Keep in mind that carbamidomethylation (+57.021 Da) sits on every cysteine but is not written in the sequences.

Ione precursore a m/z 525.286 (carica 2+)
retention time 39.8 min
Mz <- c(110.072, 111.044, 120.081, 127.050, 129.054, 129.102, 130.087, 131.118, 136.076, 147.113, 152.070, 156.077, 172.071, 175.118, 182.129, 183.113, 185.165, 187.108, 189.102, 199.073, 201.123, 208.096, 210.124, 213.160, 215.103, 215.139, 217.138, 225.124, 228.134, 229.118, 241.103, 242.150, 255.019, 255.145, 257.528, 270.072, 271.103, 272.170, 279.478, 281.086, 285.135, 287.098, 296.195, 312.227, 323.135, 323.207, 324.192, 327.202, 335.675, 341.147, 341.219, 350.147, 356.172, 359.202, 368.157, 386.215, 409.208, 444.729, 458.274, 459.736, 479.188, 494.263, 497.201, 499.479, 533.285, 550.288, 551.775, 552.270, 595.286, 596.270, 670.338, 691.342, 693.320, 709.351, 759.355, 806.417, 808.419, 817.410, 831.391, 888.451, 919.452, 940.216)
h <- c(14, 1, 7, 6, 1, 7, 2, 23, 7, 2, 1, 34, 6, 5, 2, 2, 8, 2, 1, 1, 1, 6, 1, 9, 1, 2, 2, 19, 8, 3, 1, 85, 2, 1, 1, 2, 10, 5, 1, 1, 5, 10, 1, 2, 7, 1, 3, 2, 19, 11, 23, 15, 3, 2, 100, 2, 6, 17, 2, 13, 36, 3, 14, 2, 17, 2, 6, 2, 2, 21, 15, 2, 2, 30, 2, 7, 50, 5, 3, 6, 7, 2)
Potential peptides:
#1 IQVLVEPDH	very strong, 99%
Modified residues: none | Molecular formula: C47H76N12O15 | Protein: Galectin-3 (LGALS3, P17931) | Position in protein: 200-208 | Species: Homo sapiens | Measured neutral mass: 1048.557 Da
What each peak is: 110.072 -> imm H, 156.077 -> y1, 185.165 -> internal VL-CO, 201.123 -> internal VE-CO, 213.160 -> internal VL, 225.124 -> b2-NH3, 228.134 -> internal QV, 229.118 -> internal VE, 242.150 -> b2, 271.103 -> y2, 312.227 -> internal VLV, 323.207 -> b3-H2O, 324.192 -> b3-NH3, 341.219 -> b3, 350.147 -> y3-H2O, 368.157 -> y3, 459.736 -> y8-H2O^2, 479.188 -> y4-H2O, 497.201 -> y4, 596.270 -> y5, 691.342 -> y6-H2O, 709.351 -> y6, 808.419 -> y7, 919.452 -> y8-NH3

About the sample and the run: Derived from Homo sapiens. The peptide ions were fragmented by HCD.